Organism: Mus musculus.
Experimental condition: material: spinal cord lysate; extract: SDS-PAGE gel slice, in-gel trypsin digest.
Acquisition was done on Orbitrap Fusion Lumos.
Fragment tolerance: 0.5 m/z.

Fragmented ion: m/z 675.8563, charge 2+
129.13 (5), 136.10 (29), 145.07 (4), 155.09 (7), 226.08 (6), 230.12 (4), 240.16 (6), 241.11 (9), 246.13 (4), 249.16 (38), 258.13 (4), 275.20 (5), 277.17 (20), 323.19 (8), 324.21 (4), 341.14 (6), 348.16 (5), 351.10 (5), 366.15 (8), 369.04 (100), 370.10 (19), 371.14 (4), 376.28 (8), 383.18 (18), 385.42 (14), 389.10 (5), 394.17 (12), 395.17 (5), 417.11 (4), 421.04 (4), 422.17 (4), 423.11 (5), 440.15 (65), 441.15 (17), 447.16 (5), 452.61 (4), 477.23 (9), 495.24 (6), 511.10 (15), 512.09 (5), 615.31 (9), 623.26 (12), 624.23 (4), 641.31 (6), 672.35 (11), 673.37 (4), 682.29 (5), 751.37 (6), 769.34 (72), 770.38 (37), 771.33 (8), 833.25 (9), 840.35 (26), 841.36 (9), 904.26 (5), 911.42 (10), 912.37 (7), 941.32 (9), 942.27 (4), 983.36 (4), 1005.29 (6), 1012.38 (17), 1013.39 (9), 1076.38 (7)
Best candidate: (-nh3)-QEQAAAPGPAATKK
Certainty: 0.99
Other contenders: none
Theoretical neutral mass: 1349.6939 Da
Matched intensity: 62%
Protein match: Cell cycle exit and neuronal differentiation protein 1 (Cend1, Q9JKC6)
Position in protein: 49-62
Protein's organism: Mus musculus
Neutral mass: 1349.698 Da
Ion assignments: 369.04: b3, 769.34: y8, 440.15: b4, 770.38: y8+i, 840.35: y9, 370.10: b3+i, 441.15: b4+i, 511.10: b5, 385.42: y8^2, 672.35: y7, 911.42: y10, 833.25: b9, 615.31: y6, 841.36: y9+i, 241.11: b2, 1076.38: b12, 912.37: y10+i, 751.37: y8-H2O, 341.14: a3, 904.26: b10, 275.20: y2, 512.09: b5+i, 351.10: b3-H2O, 423.11: b4-NH3, 447.16: y4, 258.13: y2-NH3, 422.17: b4-H2O, 673.37: y7+i